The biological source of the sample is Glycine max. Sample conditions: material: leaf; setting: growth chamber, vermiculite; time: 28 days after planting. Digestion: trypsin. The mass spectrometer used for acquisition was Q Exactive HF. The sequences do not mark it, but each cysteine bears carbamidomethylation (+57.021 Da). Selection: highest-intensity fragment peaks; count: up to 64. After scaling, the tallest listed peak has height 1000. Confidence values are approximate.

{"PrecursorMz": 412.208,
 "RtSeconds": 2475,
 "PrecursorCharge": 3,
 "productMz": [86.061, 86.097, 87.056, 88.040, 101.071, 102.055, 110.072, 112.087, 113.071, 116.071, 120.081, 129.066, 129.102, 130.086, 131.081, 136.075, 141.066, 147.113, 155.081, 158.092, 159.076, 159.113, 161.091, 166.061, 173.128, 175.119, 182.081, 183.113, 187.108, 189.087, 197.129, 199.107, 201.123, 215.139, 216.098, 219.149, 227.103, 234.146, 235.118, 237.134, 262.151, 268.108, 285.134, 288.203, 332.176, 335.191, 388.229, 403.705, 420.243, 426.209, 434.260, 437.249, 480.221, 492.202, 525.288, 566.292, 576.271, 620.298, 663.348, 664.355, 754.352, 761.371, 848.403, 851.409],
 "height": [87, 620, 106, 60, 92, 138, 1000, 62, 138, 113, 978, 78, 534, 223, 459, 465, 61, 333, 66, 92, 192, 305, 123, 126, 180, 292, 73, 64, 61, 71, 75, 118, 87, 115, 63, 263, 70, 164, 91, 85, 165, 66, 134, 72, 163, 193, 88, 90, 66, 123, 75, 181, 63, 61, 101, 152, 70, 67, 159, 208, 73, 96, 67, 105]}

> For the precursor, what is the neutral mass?
1233.602 Da, obtained as 3 × (m/z − 1.00728).

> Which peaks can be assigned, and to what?
y1 (175.119) | y3 (388.229) | y4 (525.288) | y6 (754.352) | y7 (851.409) | y7++ (426.209) | y1-NH3 (158.092) | a2 (219.149) | Imm-N (87.056) | Imm-D (88.040) | Imm-H (110.072) | Imm-R-NH3 (112.087) | Imm-F (120.081)

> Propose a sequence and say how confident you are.
FVHPNDHVNR (prob. 98%)

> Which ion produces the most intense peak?
That's Imm-H at m/z 110.072, in other words the immonium ion of histidine.

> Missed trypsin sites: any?
No missed cleavages.

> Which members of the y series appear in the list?
y1, y3, y4, y6 and y7.

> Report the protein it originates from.
fumarate hydratase (LOC100819617, K7LGW1), residues 221 to 230; the same sequence is also encoded elsewhere (other genes: 1).